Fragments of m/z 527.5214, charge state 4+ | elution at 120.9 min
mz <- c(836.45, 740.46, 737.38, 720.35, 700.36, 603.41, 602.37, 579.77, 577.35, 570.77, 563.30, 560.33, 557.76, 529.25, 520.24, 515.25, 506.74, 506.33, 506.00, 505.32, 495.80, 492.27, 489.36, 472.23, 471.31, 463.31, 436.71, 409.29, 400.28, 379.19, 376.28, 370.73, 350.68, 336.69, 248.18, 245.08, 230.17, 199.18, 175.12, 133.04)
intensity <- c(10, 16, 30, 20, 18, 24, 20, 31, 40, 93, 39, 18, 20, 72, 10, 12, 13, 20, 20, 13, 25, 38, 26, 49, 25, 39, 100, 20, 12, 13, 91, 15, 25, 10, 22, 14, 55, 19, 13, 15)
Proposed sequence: (+229.16)-FN(+0.98)AHGDANTIVC(+57.02)NSK(+229.16)
Match probability: 0.98
Precursor error: -0.2 ppm
Bonds covered: 13 of 14
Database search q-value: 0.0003
Protein match: Galectin-1 (LGALS1, P09382)
Taxon: Homo sapiens
Observed mass: 2106.056 Da
Identified fragments: 436.71 -> b6^2+ | 570.77 -> b9-H2O^2+ | 376.28 -> y1 | 529.25 -> b8^2+ | 230.17 -> whole tag | 472.23 -> b7^2+ | 577.35 -> y3 | 563.30 -> b3 | 463.31 -> y2 | 492.27 -> b2 | 579.77 -> b9^2+ | 737.38 -> y4 | 350.68 -> b4^2+ | 720.35 -> y4-NH3 | 700.36 -> b4 | 560.33 -> y3-NH3 | 133.04 -> imm(C(cam)) | 379.19 -> b5^2+ | 520.24 -> b8-H2O^2+ | 836.45 -> y5

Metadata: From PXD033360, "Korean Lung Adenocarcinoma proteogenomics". organism=Homo sapiens. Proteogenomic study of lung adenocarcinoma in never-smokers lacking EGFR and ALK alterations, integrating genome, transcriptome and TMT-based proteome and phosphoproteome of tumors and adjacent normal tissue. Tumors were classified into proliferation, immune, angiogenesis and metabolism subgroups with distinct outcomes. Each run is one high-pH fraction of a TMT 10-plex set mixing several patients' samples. Sample details: material: lung tissue; clinical group: never-smoker lung adenocarcinoma without EGFR or ALK alteration; extract: tryptic peptides, high-pH reversed-phase fraction, global proteome; fraction: 14. The proteins had been digested by trypsin. Precursors were fragmented using HCD; instrument: Q Exactive.